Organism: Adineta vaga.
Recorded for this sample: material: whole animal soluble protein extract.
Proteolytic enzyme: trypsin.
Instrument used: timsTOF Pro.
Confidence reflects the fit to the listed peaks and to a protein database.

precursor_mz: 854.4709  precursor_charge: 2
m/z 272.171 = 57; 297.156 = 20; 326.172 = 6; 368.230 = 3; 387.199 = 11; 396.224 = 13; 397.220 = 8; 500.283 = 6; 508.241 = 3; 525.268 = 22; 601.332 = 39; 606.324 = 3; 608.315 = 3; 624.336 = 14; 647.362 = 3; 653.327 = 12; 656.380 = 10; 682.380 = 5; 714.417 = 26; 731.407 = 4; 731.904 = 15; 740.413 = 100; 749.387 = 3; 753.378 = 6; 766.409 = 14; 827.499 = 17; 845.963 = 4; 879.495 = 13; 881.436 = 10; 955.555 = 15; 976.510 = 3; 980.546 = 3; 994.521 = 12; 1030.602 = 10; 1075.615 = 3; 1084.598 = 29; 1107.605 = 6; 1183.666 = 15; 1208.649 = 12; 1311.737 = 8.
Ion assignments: 272.171 y2 +PR, 387.199 y3 +D, 500.283 y4 +L, 601.332 y5 +T, 714.417 y6 +I, 827.499 y7 +L, 955.555 y8 +Q, 1084.598 y9 +E, 1183.666 y10 +V, 1311.737 y11 +Q, 740.413 y13^2 +PA, 326.172 b3 +DLP, 525.268 b5 +AQ, 624.336 b6 +V, 753.378 b7 +E, 881.436 b8 +Q, 994.521 b9 +L, 1107.605 b10 +I, 1208.649 b11 +T, 647.362 y11-H2O^2, 731.407 y13-H2O^2, 731.904 y13-NH3^2, 508.241 b5-NH3, 606.324 b6-H2O, 976.510 b9-H2O, 845.963 precursor-NH3^2, 297.156 internal PAQ, 396.224 internal PAQV, 653.327 internal PAQVEQ
Top candidate: DLPAQVEQLITLDPR [confident, 99%]
Mods: none | Formula: C75H126N20O25 | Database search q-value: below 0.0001